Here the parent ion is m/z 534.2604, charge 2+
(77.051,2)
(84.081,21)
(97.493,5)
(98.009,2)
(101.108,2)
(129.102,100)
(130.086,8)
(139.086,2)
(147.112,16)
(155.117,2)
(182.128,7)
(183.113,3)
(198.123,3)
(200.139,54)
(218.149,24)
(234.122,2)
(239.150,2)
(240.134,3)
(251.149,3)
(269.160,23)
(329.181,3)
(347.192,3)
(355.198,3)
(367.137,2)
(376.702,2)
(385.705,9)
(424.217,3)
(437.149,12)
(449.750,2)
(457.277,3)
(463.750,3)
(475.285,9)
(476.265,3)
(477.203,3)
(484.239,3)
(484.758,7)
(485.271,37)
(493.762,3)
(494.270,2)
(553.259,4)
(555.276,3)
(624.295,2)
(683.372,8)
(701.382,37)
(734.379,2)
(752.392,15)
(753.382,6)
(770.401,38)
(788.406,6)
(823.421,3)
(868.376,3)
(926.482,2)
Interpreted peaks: {"y1": 147.112, "y2": 218.149, "y3": 347.192, "y4": 475.285, "y6": 701.382, "y7": 868.376, "b2": 200.139, "b3": 367.137, "y1-H2O": 129.102, "y1-NH3": 130.086, "y3-H2O": 329.181, "y4-H2O": 457.277, "y6-H2O": 683.372, "y7-H3PO4": 770.401, "y7-H3PO4(2+)": 385.705, "y8-H3PO4(2+)": 449.750, "b2-H2O": 182.128, "b2-NH3": 183.113, "b3-H3PO4": 269.160, "b7-H3PO4": 752.392, "b7-H3PO4(2+)": 376.702, "parent-H3PO4(2+)": 485.271, "PEK internal": 355.198, "PEKE internal": 484.239, "PEKEA internal": 555.276, "imm K-NH3": 84.081, "imm K": 101.108}
Proposed sequence: AKS(+79.97)PEKEAK
How sure: 99%
Theoretical neutral mass: 1066.5060 Da | Mass error: +0.2 ppm | Matched intensity: 84% | Cleavages seen: 6 of 8 | Precursor neutral mass: 1066.506 Da | Residues the ladder does not order: A1-K2, P4-E5

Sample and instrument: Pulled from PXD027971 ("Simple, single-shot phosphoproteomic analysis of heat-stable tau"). Species listed for the study: Macaca mulatta and Rattus norvegicus. Cleavage enzyme: trypsin. Source instrument: Q Exactive.